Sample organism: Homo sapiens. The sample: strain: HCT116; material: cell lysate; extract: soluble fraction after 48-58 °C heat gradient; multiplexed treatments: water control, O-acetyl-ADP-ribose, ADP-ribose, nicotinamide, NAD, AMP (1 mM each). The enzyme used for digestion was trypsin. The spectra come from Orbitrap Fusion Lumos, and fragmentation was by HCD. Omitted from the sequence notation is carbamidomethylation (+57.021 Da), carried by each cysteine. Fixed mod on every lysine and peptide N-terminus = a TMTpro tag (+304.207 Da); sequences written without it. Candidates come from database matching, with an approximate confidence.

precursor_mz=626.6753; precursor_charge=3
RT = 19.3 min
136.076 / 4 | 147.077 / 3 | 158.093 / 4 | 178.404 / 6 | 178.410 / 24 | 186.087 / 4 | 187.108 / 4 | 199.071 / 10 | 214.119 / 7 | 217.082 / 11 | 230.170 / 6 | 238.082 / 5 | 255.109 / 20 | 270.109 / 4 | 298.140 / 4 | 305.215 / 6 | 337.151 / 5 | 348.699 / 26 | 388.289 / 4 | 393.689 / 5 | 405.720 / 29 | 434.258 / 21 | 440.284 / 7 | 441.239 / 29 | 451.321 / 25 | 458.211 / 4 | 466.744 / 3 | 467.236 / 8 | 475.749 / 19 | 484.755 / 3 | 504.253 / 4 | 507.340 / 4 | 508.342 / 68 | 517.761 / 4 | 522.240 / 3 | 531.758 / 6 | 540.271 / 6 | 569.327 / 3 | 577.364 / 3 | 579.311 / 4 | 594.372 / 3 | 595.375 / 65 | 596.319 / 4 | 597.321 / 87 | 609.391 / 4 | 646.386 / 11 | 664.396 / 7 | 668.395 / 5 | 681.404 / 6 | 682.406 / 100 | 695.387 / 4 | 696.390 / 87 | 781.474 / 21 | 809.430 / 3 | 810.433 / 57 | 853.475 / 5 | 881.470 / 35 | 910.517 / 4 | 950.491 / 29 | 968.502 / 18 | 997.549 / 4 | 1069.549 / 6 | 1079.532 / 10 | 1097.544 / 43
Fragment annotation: 451.321 = y1 +K, 508.342 = y2 +G, 595.375 = y3 +S, 682.406 = y4 +S, 781.474 = y5 +V, 910.517 = y6 +E, 997.549 = y7 +S, 434.258 = b1 +E, 597.321 = b2 +Y, 696.390 = b3 +V, 810.433 = b4 +N, 881.470 = b5 +A, 968.502 = b6 +S, 1097.544 = b7 +E, 577.364 = y3-H2O, 664.396 = y4-H2O, 579.311 = b2-H2O, 950.491 = b6-H2O, 1079.532 = b7-H2O, 569.327 = a2, 668.395 = a3, 853.475 = a5, 1069.549 = a7, 158.093 = int NA-CO, 186.087 = int NA, 187.108 = int VS, 199.071 = int SE-H2O, 214.119 = int VN, 217.082 = int SE, 136.076 = Imm-Y, 305.215 = whole tag
Peptide candidates:
1. EYVNASEVSSGK	0.99
Molecular formula: C69[13C]14H134N16[15N]4O28; Monoisotopic mass: 1877.0028 Da; Error: +0.7 ppm; Matched intensity: 73%; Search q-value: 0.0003; Protein: Zinc finger protein 185 (ZNF185, O15231); Protein's organism: Homo sapiens